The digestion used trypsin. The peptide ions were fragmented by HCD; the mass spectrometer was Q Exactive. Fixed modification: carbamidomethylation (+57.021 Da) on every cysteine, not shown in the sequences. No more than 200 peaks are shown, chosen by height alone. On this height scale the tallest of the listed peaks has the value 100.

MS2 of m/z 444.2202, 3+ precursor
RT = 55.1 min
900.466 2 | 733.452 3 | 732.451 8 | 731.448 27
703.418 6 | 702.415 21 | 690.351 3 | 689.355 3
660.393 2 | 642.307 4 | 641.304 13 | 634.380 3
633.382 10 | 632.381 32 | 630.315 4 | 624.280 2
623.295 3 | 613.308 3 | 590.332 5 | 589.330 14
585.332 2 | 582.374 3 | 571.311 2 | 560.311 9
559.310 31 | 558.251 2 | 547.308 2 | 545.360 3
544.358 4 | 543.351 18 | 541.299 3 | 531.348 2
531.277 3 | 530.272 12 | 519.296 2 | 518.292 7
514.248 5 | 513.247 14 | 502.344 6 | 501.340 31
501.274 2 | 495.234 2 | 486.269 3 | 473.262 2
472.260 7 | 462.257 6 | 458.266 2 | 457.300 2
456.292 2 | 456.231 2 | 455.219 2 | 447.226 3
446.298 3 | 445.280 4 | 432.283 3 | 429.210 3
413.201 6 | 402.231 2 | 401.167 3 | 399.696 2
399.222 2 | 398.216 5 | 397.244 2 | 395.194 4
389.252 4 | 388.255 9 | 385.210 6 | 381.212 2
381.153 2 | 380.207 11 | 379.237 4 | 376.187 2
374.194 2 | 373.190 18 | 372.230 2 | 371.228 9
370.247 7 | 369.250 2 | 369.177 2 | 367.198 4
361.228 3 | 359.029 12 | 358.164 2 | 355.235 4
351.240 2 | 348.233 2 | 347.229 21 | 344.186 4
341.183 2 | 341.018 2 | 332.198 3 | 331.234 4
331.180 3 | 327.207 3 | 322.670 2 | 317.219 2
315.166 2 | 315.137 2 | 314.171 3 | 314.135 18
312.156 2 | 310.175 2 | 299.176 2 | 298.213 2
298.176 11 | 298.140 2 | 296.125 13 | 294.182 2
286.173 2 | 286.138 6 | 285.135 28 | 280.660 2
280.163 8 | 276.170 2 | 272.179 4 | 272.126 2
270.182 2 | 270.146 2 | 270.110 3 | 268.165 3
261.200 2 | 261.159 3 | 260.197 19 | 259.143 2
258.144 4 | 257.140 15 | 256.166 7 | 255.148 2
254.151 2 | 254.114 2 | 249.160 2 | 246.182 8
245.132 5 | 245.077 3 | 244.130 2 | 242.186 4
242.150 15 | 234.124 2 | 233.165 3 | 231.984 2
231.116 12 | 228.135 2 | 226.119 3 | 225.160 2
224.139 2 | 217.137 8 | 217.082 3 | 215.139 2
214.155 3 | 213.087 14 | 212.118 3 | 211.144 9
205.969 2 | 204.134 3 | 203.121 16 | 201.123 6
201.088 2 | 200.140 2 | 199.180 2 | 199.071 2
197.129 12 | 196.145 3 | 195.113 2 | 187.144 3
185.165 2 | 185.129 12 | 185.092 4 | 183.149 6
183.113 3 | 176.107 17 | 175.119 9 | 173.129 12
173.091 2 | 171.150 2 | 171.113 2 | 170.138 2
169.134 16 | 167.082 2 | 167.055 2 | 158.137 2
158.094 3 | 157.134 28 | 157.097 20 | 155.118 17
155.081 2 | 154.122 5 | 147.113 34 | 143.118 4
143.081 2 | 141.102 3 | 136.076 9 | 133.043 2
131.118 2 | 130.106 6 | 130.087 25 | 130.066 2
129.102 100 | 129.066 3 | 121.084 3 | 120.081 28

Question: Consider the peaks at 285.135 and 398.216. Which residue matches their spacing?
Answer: The gap comes to 113.081. The residue that fits is leucine or isoleucine (L/I), residue mass 113.084.

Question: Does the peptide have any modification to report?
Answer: No, none.

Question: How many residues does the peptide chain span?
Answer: 11 amino acid residues.

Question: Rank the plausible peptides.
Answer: HFLDQMPDTVK
Confidence in the match: confident, 99%
Competing matches: none close

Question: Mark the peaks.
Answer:
m/z 120.081: F immonium
m/z 121.084: F immonium M+1
m/z 129.102: y1-H2O
m/z 130.087: y1-NH3
m/z 130.106: y1-H2O M+1
m/z 147.113: y1
m/z 246.182: y2
m/z 257.140: a2
m/z 258.144: a2 M+1
m/z 285.135: b2
m/z 286.138: b2 M+1
m/z 296.125: internal-PDT-H2O
m/z 314.135: internal-PDT
m/z 315.137: internal-PDT M+1
m/z 347.229: y3
m/z 348.233: y3 M+1
m/z 376.187: internal-FLD
m/z 380.207: b3-H2O
m/z 381.212: b3-H2O M+1
m/z 398.216: b3
m/z 399.222: b3 M+1
m/z 413.201: internal-PDTV
m/z 462.257: y4
m/z 495.234: b4-H2O
m/z 513.247: b4
m/z 514.248: b4 M+1
m/z 541.299: y5-H2O
m/z 559.310: y5
m/z 560.311: y5 M+1
m/z 613.308: a5
m/z 623.295: b5-H2O
m/z 624.280: b5-NH3
m/z 641.304: b5
m/z 642.307: b5 M+1
m/z 690.351: y6

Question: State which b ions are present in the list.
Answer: b2, b3, b4 and b5.